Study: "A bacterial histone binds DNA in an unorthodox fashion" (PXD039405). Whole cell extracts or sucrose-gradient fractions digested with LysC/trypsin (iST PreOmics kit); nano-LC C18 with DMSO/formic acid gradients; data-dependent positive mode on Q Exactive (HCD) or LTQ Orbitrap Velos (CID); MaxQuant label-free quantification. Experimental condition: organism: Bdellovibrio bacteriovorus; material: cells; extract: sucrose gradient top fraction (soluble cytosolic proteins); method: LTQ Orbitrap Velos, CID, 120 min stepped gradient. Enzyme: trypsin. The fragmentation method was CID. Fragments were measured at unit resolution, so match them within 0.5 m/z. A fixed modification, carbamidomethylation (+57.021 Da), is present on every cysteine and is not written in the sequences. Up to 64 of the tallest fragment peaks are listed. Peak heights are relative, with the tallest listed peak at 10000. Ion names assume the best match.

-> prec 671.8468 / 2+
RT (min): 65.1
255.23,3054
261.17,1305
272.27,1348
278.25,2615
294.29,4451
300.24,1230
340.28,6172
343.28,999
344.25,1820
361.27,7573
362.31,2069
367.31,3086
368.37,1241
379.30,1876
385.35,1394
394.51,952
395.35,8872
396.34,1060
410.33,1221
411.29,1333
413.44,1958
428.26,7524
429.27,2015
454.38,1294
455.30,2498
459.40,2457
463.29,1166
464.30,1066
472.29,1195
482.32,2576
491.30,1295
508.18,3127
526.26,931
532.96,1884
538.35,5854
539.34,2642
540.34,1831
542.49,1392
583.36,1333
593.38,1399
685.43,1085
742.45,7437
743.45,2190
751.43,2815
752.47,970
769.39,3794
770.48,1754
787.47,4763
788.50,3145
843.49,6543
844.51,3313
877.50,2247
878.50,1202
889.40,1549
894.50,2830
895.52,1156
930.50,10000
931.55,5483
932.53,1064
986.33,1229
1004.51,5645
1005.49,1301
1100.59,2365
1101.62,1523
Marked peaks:
| m/z | ion |
|---|---|
| 362.31 | y_3 +SQK |
| 459.40 | y_4 +P |
| 685.43 | y_6 +EP |
| 343.28 | y_6^2+ |
| 742.45 | y_7 +G |
| 843.49 | y_8 +T |
| 930.50 | y_9 +S |
| 1100.59 | y_11 +GL |
| 300.24 | b_3 +EIG |
| 787.47 | b_8 |
| 344.25 | y_3-H2O |
| 395.35 | b_4-H2O |
| 482.32 | b_5-H2O |
| 583.36 | b_6-H2O |
| 769.39 | b_8-H2O |
| 272.27 | a_3 |
| 385.35 | a_4 |
| 472.29 | a_5 |
| 413.44 | b_4 or y_8-H2O^2+ |
| 396.34 | b_4-H2O M+1 |
| 743.45 | y_7 M+1 |
| 770.48 | b_8-H2O M+1 |
| 788.50 | b_8 M+1 |
| 844.51 | y_8 M+1 |
| 931.55 | y_9 M+1 |
| 1101.62 | y_11 M+1 |
First choice: EIGLSTGEPPSQK (0.99)
Formula: C57H95N15O22; Calculated monoisotopic mass: 1341.6776 Da; Bond coverage: 9 of 12; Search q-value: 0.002; Protein match: EscN/YscN/HrcN family type III secretion system ATPase (fliI, A0A150WV79); Location: 270-282; Organism: Bdellovibrio bacteriovorus; Precursor neutral mass: 1341.679 Da; Stretches of unproven order: E1-I2, S11-K13